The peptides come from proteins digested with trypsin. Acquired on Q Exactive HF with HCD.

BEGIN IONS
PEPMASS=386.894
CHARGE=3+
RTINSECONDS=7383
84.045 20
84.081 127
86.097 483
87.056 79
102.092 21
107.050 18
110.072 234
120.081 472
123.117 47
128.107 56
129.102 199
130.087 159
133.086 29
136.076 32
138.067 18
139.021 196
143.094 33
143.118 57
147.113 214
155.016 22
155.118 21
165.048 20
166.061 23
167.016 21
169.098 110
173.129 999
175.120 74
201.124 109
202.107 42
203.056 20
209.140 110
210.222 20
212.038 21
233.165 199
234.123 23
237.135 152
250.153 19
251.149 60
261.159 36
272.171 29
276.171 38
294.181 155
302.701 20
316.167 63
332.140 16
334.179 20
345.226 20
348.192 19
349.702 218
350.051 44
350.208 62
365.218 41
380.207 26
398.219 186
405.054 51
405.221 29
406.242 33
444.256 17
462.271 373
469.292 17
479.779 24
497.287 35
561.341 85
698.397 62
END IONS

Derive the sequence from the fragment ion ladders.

In neutral form, the 3+ precursor at m/z 386.894 has a mass of 1157.660 Da.

y series, C-terminal end first, starting from the mass of water plus a proton (19.018):
y1 147.113: +128.095 = K
y2 294.181: +147.068 = F
y3 365.218: +71.037 = A
y4 462.271: +97.053 = P
y5 561.341: +99.070 = V
y6 698.397: +137.056 = H
From the end of the y ladder to the whole peptide (MH+): 460.27 = a stretch that the mass alone does not identify

b series read N-terminus first; origin at a proton (1.007):
b2 201.124: +200.117 = a gap, perhaps L/I + S, or T + V
b3 348.192: +147.068 = F

Between the cleavages of b 348.192 and y 698.397, by the precursor mass: 113.09 = L/I

Together the steps give (200.117 Da)FLHVPAFK, with each open stretch written as its mass. Leu and Ile weigh the same, so both are written L.

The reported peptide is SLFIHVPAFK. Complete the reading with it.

- SL: calculated 200.116, observed 200.117
The peptide's calculated mass is 1157.660 Da.

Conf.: 99%
Matched peaks: 84.08 (imm K-NH3), 86.10 (imm L/I), 110.07 (imm H), 120.08 (imm F), 129.10 (y1-H2O), 130.09 (y1-NH3), 147.11 (y1), 169.10 (int(PA)), 173.13 (a2), 201.12 (b2), 209.14 (int(HV-CO)), 233.17 (int(LF-CO)), 237.14 (int(HV)), 251.15 (int(IH)), 261.16 (int(LF)), 276.17 (y2-H2O), 294.18 (y2), 316.17 (int(PAF)), 348.19 (b3), 349.70 (y6²⁺), 365.22 (y3), 398.22 (int(FIH)), 405.22 (int(HVPA)), 406.24 (y7²⁺), 462.27 (y4), 479.78 (y8²⁺), 497.29 (int(FIHV)), 561.34 (y5), 698.40 (y6)